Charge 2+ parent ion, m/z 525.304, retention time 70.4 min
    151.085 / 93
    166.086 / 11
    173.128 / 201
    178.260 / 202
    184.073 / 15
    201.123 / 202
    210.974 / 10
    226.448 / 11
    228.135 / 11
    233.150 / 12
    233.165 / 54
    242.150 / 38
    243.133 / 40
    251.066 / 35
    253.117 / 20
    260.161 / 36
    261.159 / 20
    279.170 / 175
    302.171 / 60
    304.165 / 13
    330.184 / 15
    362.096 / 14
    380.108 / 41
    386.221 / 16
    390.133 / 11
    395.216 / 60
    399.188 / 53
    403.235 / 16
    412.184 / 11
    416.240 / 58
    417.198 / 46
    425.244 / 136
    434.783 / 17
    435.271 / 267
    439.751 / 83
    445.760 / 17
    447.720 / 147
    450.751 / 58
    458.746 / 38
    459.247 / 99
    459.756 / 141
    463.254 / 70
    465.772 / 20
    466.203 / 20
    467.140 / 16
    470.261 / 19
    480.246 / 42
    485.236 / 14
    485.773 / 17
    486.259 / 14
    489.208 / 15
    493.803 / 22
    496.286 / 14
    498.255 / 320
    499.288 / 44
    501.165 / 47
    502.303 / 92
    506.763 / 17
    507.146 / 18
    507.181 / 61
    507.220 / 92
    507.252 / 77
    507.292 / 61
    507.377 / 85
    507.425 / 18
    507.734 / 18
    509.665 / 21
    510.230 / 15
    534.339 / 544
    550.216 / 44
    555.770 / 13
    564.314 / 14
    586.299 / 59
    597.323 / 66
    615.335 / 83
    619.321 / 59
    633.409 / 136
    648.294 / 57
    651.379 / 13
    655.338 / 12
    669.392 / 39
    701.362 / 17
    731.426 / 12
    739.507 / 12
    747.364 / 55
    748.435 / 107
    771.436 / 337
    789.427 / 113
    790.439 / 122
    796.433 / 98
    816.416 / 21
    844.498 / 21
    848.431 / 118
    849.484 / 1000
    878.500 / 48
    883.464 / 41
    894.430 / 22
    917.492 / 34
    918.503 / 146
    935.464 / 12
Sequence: TVTDVVRFI (99%)
Modifications: none
Formula: C48H80N12O14
Monoisotopic mass: 1048.5917 Da
Matched intensity: 57%
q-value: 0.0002
Measured neutral mass: 1048.593 Da
Peaks accounted for:
173.128 → a2
201.123 → b2
261.159 → y2-H2O
279.170 → y2
302.171 → b3
386.221 → b7++
399.188 → b4-H2O
416.240 → y7-H2O++
417.198 → b4
425.244 → y7++
435.271 → y3
450.751 → b8-H2O++
459.756 → b8++
465.772 → y8-H2O++
498.255 → b5-H2O
534.339 → y4
597.323 → b6-H2O
615.335 → b6
633.409 → y5
748.435 → y6
771.436 → b7
849.484 → y7
918.503 → b8

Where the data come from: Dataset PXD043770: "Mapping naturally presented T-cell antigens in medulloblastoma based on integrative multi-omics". The biological material was derived from Homo sapiens. Recorded for this sample: material: brain tumor tissue; clinical group: medulloblastoma; extract: HLA class I immunoprecipitation (W6/32). Take into account that no protease digestion was applied to these peptides. Mass spectrometer Orbitrap Fusion Lumos, fragmentation CID.